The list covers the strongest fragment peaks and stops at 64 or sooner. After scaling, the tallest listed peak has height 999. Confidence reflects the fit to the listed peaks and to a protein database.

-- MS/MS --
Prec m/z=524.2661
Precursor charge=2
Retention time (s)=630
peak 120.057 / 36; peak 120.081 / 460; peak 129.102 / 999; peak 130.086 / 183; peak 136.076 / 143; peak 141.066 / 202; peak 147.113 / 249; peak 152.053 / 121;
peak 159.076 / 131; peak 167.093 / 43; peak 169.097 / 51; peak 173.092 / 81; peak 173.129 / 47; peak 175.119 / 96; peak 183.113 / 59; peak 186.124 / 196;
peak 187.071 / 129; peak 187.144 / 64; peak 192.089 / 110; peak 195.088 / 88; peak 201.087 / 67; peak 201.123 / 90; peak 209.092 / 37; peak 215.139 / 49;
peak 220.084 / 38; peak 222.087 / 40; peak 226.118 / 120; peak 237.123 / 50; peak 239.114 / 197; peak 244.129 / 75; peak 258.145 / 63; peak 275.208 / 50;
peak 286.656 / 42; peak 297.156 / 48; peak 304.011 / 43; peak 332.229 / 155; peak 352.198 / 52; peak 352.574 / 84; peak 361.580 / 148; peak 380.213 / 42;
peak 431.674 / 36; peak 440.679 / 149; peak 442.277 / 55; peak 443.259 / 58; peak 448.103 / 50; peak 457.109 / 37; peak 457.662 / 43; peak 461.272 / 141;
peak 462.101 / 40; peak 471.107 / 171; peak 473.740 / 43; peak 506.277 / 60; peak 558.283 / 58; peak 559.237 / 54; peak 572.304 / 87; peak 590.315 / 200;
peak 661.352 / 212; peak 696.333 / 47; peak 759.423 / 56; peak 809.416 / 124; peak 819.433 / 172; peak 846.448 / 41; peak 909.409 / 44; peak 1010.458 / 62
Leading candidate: THLNFSSNK
Estimated probability: 0.98
Not ruled out: none in contention
Modifications: none
Formula: C45H70N14O15
Error: +3.0 ppm
Bonds covered: 4 of 8
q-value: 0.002
Protein match: NACHT, LRR and PYD domains-containing protein 13 (NLRP13, Q86W25)
Protein positions: 785-793
Precursor neutral mass: 1046.518 Da
Cleavage: one end was not made by the enzyme
Stretches of unproven order: N4-N8
Explained peaks:
120.081 Imm-F
129.102 y1-H2O
130.086 y1-NH3
147.113 y1
239.114 b2
244.129 y2-NH3
352.198 b3
473.740 y8 2+
696.333 y6
809.416 y7

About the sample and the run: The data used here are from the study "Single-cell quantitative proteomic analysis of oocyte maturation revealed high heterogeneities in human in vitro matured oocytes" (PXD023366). Source species: Homo sapiens. The sample: material: oocyte (single cell); time: metaphase II; treatment: in vivo maturation. Enzyme: trypsin. The mass spectrometer used was Q Exactive HF, with HCD as the fragmentation method.